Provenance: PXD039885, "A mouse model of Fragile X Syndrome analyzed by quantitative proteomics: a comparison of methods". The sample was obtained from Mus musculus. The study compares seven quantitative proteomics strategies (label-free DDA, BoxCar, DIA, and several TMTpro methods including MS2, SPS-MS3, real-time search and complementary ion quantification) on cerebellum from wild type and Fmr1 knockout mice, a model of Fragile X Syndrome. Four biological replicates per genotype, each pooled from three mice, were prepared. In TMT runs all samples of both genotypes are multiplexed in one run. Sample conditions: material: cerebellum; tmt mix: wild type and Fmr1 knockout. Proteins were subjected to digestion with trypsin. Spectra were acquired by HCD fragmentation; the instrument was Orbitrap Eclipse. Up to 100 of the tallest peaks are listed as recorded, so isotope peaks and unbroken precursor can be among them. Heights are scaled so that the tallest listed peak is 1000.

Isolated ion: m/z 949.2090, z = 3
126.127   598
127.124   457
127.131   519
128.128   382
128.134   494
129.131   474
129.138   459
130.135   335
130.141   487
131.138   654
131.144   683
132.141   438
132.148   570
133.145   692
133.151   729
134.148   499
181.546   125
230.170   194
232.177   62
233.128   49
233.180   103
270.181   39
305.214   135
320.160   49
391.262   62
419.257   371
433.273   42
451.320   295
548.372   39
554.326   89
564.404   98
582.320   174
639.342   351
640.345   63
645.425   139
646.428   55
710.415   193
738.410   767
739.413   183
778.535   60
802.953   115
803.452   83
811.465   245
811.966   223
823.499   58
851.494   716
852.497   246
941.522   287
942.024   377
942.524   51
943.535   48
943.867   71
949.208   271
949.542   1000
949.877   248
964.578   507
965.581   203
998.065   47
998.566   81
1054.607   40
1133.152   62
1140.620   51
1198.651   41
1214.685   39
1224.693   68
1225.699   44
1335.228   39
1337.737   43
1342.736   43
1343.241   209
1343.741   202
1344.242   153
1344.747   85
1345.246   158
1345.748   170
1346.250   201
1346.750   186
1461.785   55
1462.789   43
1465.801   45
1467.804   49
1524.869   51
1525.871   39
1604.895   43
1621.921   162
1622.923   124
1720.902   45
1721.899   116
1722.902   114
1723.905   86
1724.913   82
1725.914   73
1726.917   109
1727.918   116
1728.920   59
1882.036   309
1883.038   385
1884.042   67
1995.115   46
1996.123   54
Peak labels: 126.127 -> tag reporter; 127.124 -> tag reporter; 127.131 -> tag reporter; 128.128 -> tag reporter; 128.134 -> tag reporter; 129.131 -> tag reporter; 129.138 -> tag reporter; 130.135 -> tag reporter; 130.141 -> tag reporter; 131.138 -> tag reporter; 131.144 -> tag reporter; 132.141 -> tag reporter; 132.148 -> tag reporter; 133.145 -> tag reporter; 133.151 -> tag reporter; 134.148 -> tag reporter; 270.181 -> internal GVI; 305.214 -> intact tag; 320.160 -> internal YGV; 391.262 -> a1; 419.257 -> b1; 451.320 -> y1; 554.326 -> a2; 564.404 -> y2; 582.320 -> b2; 639.342 -> b3; 640.345 -> b3 isotope; 710.415 -> a4; 738.410 -> b4; 739.413 -> b4 isotope; 778.535 -> y4; 802.953 -> y11-NH3^2; 803.452 -> y11-NH3^2 isotope; 811.465 -> y11^2; 811.966 -> y11^2 isotope; 823.499 -> a5; 851.494 -> b5; 852.497 -> b5 isotope; 941.522 -> y13^2; 942.024 -> y13^2 isotope; 942.524 -> y13^2 2nd isotope; 949.208 -> precursor^3; 964.578 -> b6; 965.581 -> b6 isotope; 998.065 -> y14^2; 998.566 -> y14^2 isotope; 1054.607 -> y15^2; 1224.693 -> b8; 1225.699 -> b8 isotope; 1524.869 -> y10; 1525.871 -> y10 isotope; 1604.895 -> y11-NH3; 1621.921 -> y11; 1622.923 -> y11 isotope; 1882.036 -> y13; 1883.038 -> y13 isotope; 1884.042 -> y13 2nd isotope; 1995.115 -> y14; 1996.123 -> y14 isotope
Possible sequences:
1. [TMTpro]-NYGVIIPYPPSNRYETLLK[TMTpro], probability 99%
PTMs: a TMTpro tag on the N-terminus and a TMTpro tag on K19
Calculated mass: 2844.6035 Da
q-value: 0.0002
Protein match: Cytoplasmic FMR1-interacting protein 2 (Cyfip2, Q5SQX6)
Species: Mus musculus
Precursor neutral mass: 2844.605 Da